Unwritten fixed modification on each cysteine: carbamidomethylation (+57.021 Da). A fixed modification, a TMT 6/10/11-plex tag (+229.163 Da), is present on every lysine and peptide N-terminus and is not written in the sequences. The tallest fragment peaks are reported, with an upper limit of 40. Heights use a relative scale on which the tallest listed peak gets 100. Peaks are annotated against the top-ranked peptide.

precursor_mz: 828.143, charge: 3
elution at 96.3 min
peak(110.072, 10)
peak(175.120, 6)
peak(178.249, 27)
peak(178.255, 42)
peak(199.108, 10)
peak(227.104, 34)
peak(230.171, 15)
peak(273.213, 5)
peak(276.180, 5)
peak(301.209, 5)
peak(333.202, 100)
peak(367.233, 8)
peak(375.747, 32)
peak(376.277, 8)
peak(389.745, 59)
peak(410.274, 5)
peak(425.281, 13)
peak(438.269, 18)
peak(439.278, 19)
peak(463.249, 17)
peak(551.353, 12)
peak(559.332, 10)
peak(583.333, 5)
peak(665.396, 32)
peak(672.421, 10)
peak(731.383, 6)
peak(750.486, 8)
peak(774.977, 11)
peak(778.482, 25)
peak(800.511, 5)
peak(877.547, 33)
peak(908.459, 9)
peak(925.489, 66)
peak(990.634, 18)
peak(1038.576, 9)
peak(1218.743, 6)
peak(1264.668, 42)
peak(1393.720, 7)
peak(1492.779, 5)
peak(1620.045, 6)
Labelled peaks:
110.072  Imm-H
175.120  y1
199.108  int. EP-28
227.104  int. EP
230.171  cleaved tag
273.213  a1
276.180  b3(2+)
301.209  b1
333.202  b4(2+)
389.745  b5(2+)
410.274  a2
438.269  b2
439.278  b6(2+)
463.249  y9(2+)
551.353  b3
665.396  b4
731.383  y7
750.486  a5
778.482  b5
877.547  b6
908.459  y9-17
925.489  y9
990.634  b7
1038.576  y10
1218.743  b9
1264.668  y12
1393.720  y13
1492.779  y14
Rank 1: AHLNIVLVEPEIPPNTGNVAR
Conf.: 99%
Mods: only the fixed ones; Calculated mass: 2481.3906 Da; Matched intensity: 77%; Species: Desulfitobacterium hafniense

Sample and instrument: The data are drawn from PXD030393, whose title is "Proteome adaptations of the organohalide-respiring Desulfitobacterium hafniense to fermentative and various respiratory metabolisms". The biological material was derived from Desulfitobacterium hafniense DCB-2. Experimental condition: strain: DCB-2; material: cells; extract: OFF-Gel peptide fraction; fraction: 05. The digesting enzyme was trypsin. Instrument = Orbitrap Fusion Lumos; fragmentation = HCD.